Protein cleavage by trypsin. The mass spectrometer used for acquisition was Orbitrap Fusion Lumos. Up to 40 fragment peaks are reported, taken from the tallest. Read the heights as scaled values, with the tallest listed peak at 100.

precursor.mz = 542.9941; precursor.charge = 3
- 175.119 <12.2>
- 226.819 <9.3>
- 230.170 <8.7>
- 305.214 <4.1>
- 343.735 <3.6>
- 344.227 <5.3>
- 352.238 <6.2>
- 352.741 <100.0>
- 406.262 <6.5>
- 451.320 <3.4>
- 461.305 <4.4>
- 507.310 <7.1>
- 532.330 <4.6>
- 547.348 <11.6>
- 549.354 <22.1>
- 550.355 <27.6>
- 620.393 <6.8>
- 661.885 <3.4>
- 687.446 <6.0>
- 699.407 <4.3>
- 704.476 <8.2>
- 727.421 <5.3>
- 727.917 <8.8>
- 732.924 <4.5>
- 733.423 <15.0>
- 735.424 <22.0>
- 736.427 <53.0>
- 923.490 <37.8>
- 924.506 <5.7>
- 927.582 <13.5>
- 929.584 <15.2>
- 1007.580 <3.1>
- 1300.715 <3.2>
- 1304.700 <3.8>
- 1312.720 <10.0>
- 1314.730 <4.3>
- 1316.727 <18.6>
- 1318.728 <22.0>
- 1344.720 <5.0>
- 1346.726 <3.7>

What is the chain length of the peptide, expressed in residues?
Residues: 9.

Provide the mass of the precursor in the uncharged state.
Neutral mass = 3 × (m/z − 1.00728) = 1625.960 Da.

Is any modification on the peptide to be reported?
Yes. What should be reported: a TMTpro tag on the N-terminus and a TMTpro tag on K8.

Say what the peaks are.
175.12 -> y1 | 704.48 -> y3 | 352.74 -> y3^2 | 1007.58 -> y6 | 406.26 -> b1 | 507.31 -> b2 | 620.39 -> b3 | 687.45 -> y3-NH3 | 344.23 -> y3-NH3^2 | 305.21 -> whole tag

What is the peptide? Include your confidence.
[TMTpro]-TTLSTDPK[TMTpro]R, almost certain